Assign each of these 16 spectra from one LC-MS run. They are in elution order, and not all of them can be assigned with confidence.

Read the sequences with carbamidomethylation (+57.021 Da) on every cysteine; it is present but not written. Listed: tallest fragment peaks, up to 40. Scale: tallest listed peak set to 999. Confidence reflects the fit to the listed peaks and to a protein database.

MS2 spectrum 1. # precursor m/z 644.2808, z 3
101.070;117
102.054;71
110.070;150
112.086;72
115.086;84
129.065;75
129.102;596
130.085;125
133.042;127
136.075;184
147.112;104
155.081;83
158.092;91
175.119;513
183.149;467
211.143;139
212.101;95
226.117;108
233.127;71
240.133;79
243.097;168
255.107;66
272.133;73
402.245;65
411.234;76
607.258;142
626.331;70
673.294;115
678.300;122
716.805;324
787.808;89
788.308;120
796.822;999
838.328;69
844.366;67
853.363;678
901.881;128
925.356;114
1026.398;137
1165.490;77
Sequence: GAPLCSYRTSCAGSCGAR (99%)
Mods: only the fixed ones; Molecular formula: C75H123N27O27S3; Calculated monoisotopic mass: 1929.8244 Da; Explained intensity: 72%
Annotation:
101.070	a2
112.086	immonium R-NH3
129.065	b2
133.042	immonium C(cam)
136.075	immonium Y
158.092	y1-NH3
175.119	y1
183.149	internal-PL-CO
211.143	internal-PL
226.117	b3
607.258	y6
673.294	y12++
678.300	y7
716.805	y13++
787.808	y14-H2O++
788.308	y14-NH3++
796.822	y14++
838.328	y8
844.366	y15-H2O++
853.363	y15++
901.881	y16++
925.356	y9
1026.398	y10
1165.490	y11-NH3

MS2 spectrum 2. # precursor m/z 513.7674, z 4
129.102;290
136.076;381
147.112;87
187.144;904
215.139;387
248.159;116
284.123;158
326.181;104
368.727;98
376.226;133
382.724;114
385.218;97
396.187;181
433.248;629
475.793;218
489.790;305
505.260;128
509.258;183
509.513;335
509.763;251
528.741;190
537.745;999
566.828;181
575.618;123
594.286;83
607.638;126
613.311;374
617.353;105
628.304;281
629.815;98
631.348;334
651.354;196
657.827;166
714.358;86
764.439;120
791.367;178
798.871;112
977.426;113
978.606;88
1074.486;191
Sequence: TLIKSAHNLPGEYNEHTK (99%)
Mods: none; Molecular formula: C90H142N26O29; Calculated monoisotopic mass: 2051.0436 Da; Explained intensity: 80%
Annotation:
129.102	y1-H2O
136.076	immonium Y
147.112	y1
187.144	a2
215.139	b2
248.159	y2
284.123	internal-PGE
376.226	b7++
385.218	y3
396.187	y6++
433.248	b8++
489.790	b9++
509.513	p-NH3++++
509.763	p-NH3++++ isotope
528.741	y9-H2O++
537.745	y9++
566.828	b11++
575.618	y15+++
594.286	y10++
613.311	y16+++
628.304	y5
631.348	b12++
791.367	y6
798.871	y14++
977.426	y8
1074.486	y9

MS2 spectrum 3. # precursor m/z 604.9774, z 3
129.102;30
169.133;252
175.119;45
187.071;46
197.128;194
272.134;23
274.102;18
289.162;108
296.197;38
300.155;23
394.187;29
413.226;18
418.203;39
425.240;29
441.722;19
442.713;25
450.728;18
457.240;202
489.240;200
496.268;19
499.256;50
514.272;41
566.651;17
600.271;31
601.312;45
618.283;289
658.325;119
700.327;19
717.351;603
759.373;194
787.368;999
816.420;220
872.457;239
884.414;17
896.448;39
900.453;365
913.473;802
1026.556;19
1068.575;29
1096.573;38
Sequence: GRAGATSGELPVVEAENR (99%)
Mods: none; Molecular formula: C74H125N25O28; Calculated monoisotopic mass: 1811.9126 Da; Explained intensity: 97%
Annotation:
169.133	internal-PV-CO
175.119	y1
187.071	internal-GE
197.128	internal-PV
272.134	y2-NH3
274.102	internal-SGE
289.162	y2
296.197	internal-PVV
300.155	internal-GEL
394.187	b9++
413.226	b5
418.203	y3
425.240	internal-PVVE
441.722	b10-H2O++
450.728	b10++
457.240	y8++
489.240	y4
499.256	b11++
514.272	b6
600.271	y5-H2O
618.283	y5
658.325	b8
700.327	y6-NH3
717.351	y6
759.373	a9
787.368	b9
816.420	y7
872.457	a10
896.448	y8-NH3
900.453	b10
913.473	y8
1026.556	y9
1068.575	a12
1096.573	b12

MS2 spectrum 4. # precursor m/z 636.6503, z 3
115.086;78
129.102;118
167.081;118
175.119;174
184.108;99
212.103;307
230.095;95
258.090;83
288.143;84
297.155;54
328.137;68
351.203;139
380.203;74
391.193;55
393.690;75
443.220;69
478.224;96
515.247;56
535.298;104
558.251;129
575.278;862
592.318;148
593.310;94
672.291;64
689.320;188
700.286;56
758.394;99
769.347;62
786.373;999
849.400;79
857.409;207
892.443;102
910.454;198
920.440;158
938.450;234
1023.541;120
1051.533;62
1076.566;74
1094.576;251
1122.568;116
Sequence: EGPIRGPCALAPNPSSER (90%)
Mods: only the fixed ones; Molecular formula: C79H130N26O27S; Calculated monoisotopic mass: 1906.9319 Da; Explained intensity: 82%
Annotation:
175.119	y1
184.108	internal-PN-CO
212.103	internal-PN
230.095	internal-PC-CO
258.090	internal-PC
288.143	y5++
297.155	b6-NH3++
391.193	y3
393.690	y7++
478.224	y4
535.298	b5-H2O
558.251	y5-NH3
575.278	y5
592.318	b6-H2O
672.291	y6-NH3
689.320	y6
769.347	y7-NH3
786.373	y7
849.400	b8-H2O
857.409	y8
910.454	a9
920.440	b9-H2O
938.450	b9
1023.541	a10
1051.533	b10
1094.576	a11
1122.568	b11

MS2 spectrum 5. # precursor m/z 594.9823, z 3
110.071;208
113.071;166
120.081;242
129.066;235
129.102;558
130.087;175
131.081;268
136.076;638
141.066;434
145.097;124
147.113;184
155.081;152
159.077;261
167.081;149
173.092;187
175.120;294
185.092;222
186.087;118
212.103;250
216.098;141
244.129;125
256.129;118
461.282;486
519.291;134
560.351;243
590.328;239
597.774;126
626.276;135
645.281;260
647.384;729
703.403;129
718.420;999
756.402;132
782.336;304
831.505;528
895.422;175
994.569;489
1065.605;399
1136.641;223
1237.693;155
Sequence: GTANTTTAAYLASVGTRK (99%)
Mods: none; Molecular formula: C75H127N23O27; Calculated monoisotopic mass: 1781.9272 Da; Explained intensity: 71%
Annotation:
129.102	y1-H2O
130.087	y1-NH3
131.081	a2
136.076	immonium Y
141.066	b2-H2O
145.097	internal-TA-CO
147.113	y1
155.081	internal-TA-H2O
159.077	b2
173.092	internal-TA
186.087	internal-AN
212.103	b3-H2O
216.098	internal-NT
244.129	internal-TAA
461.282	y4
560.351	y5
647.384	y6
718.420	y7
831.505	y8
994.569	y9
1065.605	y10
1136.641	y11
1237.693	y12

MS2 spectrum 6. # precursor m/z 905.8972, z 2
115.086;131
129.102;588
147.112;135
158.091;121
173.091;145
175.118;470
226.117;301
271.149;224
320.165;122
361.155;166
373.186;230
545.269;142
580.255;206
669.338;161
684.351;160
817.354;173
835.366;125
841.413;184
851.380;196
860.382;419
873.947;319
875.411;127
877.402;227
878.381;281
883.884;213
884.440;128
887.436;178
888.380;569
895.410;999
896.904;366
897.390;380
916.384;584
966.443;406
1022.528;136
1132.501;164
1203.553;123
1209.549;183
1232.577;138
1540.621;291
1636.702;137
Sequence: GGRGGGCGWAPFAGCSTR (90%)
Mods: only the fixed ones; Molecular formula: C74H111N27O23S2; Calculated monoisotopic mass: 1809.7788 Da; Explained intensity: 49%
Annotation:
158.091	y1-NH3
175.118	y1
271.149	b3
373.186	internal-PFAG
580.255	y5
877.402	y17++
878.381	y8-NH3
895.410	y8
896.904	p-H2O++
897.390	p-NH3++
916.384	b10
966.443	y9
1209.549	y11
1540.621	y15
1636.702	b17

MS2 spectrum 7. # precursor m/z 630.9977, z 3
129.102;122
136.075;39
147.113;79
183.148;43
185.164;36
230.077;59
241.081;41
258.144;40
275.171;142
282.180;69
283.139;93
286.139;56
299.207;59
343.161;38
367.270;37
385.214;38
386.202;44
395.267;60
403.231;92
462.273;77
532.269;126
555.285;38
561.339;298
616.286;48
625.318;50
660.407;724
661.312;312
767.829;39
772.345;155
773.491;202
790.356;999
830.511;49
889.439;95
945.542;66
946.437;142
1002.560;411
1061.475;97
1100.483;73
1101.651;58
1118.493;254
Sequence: KAVYVVIGDGVEEEQGAK (99%)
Mods: none; Molecular formula: C83H135N21O29; Calculated monoisotopic mass: 1889.9735 Da; Explained intensity: 89%
Annotation:
129.102	y1-H2O
136.075	immonium Y
147.113	y1
230.077	internal-GDG
258.144	y3-NH3
275.171	y3
282.180	b3-NH3
286.139	internal-IGD
299.207	b3
343.161	internal-IGDG
386.202	y4-NH3
403.231	y4
462.273	b4
532.269	y5
561.339	b5
616.286	y12++
625.318	p-NH3+++
660.407	b6
661.312	y6
772.345	y7-H2O
773.491	b7
790.356	y7
830.511	b8
945.542	b9
946.437	y9
1002.560	b10
1061.475	y10
1100.483	y11-H2O
1118.493	y11

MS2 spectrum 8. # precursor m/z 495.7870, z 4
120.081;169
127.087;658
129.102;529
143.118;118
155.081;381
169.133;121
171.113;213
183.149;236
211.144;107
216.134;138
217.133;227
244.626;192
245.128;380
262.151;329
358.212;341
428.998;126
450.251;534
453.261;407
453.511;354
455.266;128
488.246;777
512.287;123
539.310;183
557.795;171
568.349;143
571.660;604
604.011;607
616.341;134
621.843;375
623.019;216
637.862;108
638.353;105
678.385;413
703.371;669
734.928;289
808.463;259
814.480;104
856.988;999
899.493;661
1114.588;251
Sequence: IGPPFIIKSQPVSKPESR (99%)
Mods: none; Molecular formula: C91H150N24O25; Calculated monoisotopic mass: 1979.1204 Da; Explained intensity: 91%
Annotation:
120.081	immonium F
127.087	internal-GP-CO
143.118	a2
155.081	internal-GP
171.113	b2
216.134	internal-KS
217.133	internal-PF-CO
244.626	y4++
245.128	internal-PF
262.151	y2
358.212	internal-PFI
428.998	y15++++
450.251	y8++
453.261	y16++++
453.511	y16++++ isotope
455.266	internal-PPFI
488.246	y4
512.287	b5
539.310	y14+++
557.795	y10++
568.349	internal-PPFII
571.660	y15+++
604.011	y16+++
616.341	y5
621.843	y11++
623.019	y17+++
638.353	internal-PVSKPE
678.385	y12++
703.371	y6
734.928	y13++
808.463	y14++
856.988	y15++
899.493	y8
1114.588	y10

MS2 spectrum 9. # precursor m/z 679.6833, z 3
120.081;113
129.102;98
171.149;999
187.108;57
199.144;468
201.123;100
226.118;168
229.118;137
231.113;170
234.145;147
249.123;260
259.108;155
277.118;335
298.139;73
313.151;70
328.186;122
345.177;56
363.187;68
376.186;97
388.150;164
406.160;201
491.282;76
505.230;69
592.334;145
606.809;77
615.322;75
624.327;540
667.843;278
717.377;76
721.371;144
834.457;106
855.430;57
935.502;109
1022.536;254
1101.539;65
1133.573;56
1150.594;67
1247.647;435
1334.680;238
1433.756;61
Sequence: VVEFEVSPQSTLETKESK (99%)
Mods: none; Molecular formula: C89H145N21O33; Calculated monoisotopic mass: 2036.0314 Da; Explained intensity: 94%
Annotation:
120.081	immonium F
129.102	y1-H2O
171.149	a2
187.108	internal-VS
199.144	b2
201.123	internal-VE-CO
226.118	internal-PQ
229.118	internal-VE
234.145	y2
249.123	internal-EF-CO
259.108	internal-EF-H2O
277.118	internal-EF
313.151	internal-SPQ
328.186	b3
345.177	y3-H2O
363.187	y3
376.186	internal-VEF
388.150	internal-EFE-H2O
406.160	internal-EFE
491.282	y4
505.230	internal-VEFE
592.334	y5
615.322	y11-H2O++
624.327	y11++
667.843	y12++
717.377	y13++
721.371	y6
834.457	y7
855.430	y15++
935.502	y8
1022.536	y9
1133.573	y10-NH3
1150.594	y10
1247.647	y11
1334.680	y12
1433.756	y13

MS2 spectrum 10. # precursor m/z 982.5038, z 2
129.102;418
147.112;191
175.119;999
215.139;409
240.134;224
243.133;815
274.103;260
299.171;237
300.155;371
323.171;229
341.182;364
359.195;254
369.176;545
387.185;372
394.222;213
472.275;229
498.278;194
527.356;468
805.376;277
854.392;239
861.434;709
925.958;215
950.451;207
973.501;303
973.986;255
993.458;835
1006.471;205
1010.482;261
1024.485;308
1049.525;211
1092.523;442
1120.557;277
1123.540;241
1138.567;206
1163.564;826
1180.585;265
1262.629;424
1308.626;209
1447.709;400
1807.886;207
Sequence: IEGSLGQVAVSTCFSPRR (90%)
Mods: only the fixed ones; Molecular formula: C83H138N26O27S; Calculated monoisotopic mass: 1962.9945 Da; Explained intensity: 66%
Annotation:
175.119	y1
215.139	a2
243.133	b2
274.103	internal-EGS
299.171	internal-LGQ
300.155	b3
369.176	b4-H2O
387.185	b4
498.278	y4-NH3
805.376	y6-NH3
861.434	y16++
925.958	y17++
973.501	p-H2O++
973.986	p-NH3++
993.458	y8-NH3
1010.482	y8
1092.523	y9-NH3
1163.564	y10-NH3
1180.585	y10
1262.629	y11-NH3
1447.709	y13-NH3

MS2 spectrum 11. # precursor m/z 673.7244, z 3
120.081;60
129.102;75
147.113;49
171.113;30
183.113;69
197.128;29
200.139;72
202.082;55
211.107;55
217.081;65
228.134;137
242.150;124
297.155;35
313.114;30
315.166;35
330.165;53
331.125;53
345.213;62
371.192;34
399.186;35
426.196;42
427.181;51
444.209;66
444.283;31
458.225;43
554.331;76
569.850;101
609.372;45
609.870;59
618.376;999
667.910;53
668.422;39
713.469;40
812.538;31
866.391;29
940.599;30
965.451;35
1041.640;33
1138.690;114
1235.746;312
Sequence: INSELQVPPTQVLRVPTK (99%)
Mods: none; Molecular formula: C90H155N25O27; Calculated monoisotopic mass: 2018.1524 Da; Explained intensity: 89%
Annotation:
129.102	y1-H2O
147.113	y1
197.128	internal-VP
200.139	a2
202.082	internal-NS
211.107	b2-NH3
217.081	internal-SE
228.134	b2
242.150	internal-LQ
297.155	b3-H2O
313.114	internal-NSE-H2O
315.166	b3
330.165	internal-SEL
331.125	internal-NSE
345.213	y3
371.192	internal-ELQ
426.196	b4-H2O
427.181	b4-NH3
444.209	b4
444.283	y4
458.225	internal-SELQ
569.850	y10++
609.372	y11-H2O++
609.870	y11-H2O++ isotope
618.376	y11++
667.910	y12++
713.469	y6
812.538	y7
940.599	y8
1041.640	y9
1138.690	y10
1235.746	y11

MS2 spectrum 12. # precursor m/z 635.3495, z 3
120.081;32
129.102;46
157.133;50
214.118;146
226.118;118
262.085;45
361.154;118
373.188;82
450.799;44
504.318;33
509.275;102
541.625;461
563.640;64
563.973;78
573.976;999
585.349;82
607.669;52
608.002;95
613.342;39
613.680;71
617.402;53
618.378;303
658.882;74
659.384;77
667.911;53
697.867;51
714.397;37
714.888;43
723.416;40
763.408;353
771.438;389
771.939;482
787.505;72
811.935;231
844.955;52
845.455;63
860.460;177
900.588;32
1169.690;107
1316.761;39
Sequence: ALPPPLARCPCAALLAGR (60%)
Annotation:
157.133	a2
541.625	y15+++
573.976	y16+++
714.888	y13++
763.408	y14++
811.935	y15++
860.460	y16++

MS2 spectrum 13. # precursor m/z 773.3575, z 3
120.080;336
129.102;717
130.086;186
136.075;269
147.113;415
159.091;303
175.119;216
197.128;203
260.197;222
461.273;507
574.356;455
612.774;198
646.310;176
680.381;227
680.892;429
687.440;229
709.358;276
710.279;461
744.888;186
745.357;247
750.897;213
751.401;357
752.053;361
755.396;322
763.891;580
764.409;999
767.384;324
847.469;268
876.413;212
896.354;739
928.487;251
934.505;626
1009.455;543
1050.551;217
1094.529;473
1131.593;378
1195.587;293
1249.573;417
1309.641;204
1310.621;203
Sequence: KECYEWINTCSCLLSNIK (99%)
Mods: only the fixed ones; Molecular formula: C99H156N26O32S3; Calculated monoisotopic mass: 2317.0541 Da; Explained intensity: 51%
Annotation:
129.102	y1-H2O
130.086	y1-NH3
136.075	immonium Y
147.113	y1
159.091	immonium W
260.197	y2
461.273	y4
574.356	y5
612.774	b9++
646.310	y11-H2O++
687.440	y6
710.279	b5
847.469	y7
896.354	b6
934.505	y8
1009.455	b7
1094.529	y9
1195.587	y10
1309.641	y11

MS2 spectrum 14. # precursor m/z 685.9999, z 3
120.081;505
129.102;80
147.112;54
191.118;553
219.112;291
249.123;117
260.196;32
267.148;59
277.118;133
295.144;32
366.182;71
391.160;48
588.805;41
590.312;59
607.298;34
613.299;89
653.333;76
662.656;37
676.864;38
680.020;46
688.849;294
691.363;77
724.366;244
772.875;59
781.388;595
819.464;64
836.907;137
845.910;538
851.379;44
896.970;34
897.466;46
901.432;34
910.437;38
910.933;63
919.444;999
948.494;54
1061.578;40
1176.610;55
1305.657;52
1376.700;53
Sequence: AFFENAAEDLEKTSENLK (99%)
Mods: none; Molecular formula: C90H138N22O33; Calculated monoisotopic mass: 2054.9797 Da; Explained intensity: 95%
Annotation:
120.081	immonium F
129.102	y1-H2O
147.112	y1
191.118	a2
219.112	b2
249.123	internal-FE-CO
260.196	y2
267.148	internal-FF-CO
277.118	internal-FE
295.144	internal-FF
366.182	b3
391.160	internal-FEN
588.805	y10++
590.312	y5
613.299	y16+++
653.333	y11++
688.849	y12++
691.363	y6
724.366	y13++
772.875	y14-NH3++
781.388	y14++
819.464	y7
836.907	y15-H2O++
845.910	y15++
910.437	y16-H2O++
910.933	y16-NH3++
919.444	y16++
948.494	y8
1061.578	y9
1176.610	y10
1305.657	y11
1376.700	y12

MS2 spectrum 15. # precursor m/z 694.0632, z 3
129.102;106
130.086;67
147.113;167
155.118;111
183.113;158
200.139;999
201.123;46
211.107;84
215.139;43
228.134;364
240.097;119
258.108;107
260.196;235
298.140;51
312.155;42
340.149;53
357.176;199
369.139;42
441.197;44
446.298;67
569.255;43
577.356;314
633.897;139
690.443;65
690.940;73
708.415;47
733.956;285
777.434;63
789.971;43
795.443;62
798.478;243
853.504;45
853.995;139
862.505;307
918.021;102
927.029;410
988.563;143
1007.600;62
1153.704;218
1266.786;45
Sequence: NLEQESLLPNRVLQSVLK (99%)
Mods: none; Molecular formula: C91H158N26O29; Calculated monoisotopic mass: 2079.1688 Da; Explained intensity: 89%
Annotation:
129.102	y1-H2O
130.086	y1-NH3
147.113	y1
183.113	internal-SL-H2O
200.139	a2
201.123	internal-SL
211.107	b2-NH3
215.139	y4-NH3++
228.134	b2
240.097	internal-EQ-H2O
258.108	internal-EQ
260.196	y2
340.149	b3-NH3
357.176	b3
446.298	y4
577.356	y10++
633.897	y11++
690.443	y12++
690.940	y12++ isotope
708.415	internal-PNRVLQ
733.956	y13++
789.971	y14-NH3++
798.478	y14++
853.504	y15-H2O++
853.995	y15-NH3++
862.505	y15++
918.021	y16-H2O++
927.029	y16++
1153.704	y10
1266.786	y11

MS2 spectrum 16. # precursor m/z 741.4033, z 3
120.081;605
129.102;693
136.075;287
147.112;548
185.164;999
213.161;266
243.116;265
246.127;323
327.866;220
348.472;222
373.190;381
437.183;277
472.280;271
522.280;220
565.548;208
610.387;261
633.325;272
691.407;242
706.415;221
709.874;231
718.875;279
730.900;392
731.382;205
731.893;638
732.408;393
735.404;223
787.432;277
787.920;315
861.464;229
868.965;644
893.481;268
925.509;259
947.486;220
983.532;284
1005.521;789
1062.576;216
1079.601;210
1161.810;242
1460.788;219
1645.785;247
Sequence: VICIYIAFYSVDYKLVQK (90%)
Mods: only the fixed ones; Molecular formula: C107H164N22O27S; Calculated monoisotopic mass: 2221.1857 Da; Explained intensity: 54%
Annotation:
120.081	immonium F
129.102	y1-H2O
136.075	immonium Y
147.112	y1
185.164	a2
213.161	b2
373.190	b3
437.183	internal-CIY
730.900	y12++
735.404	p-H2O+++
787.432	y13++
868.965	y14++
925.509	y15++
1005.521	y16++
1062.576	y9-NH3
1079.601	y9
1460.788	y12

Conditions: Fragmentation was done with HCD. No biological sample was used; the peptides were synthesised.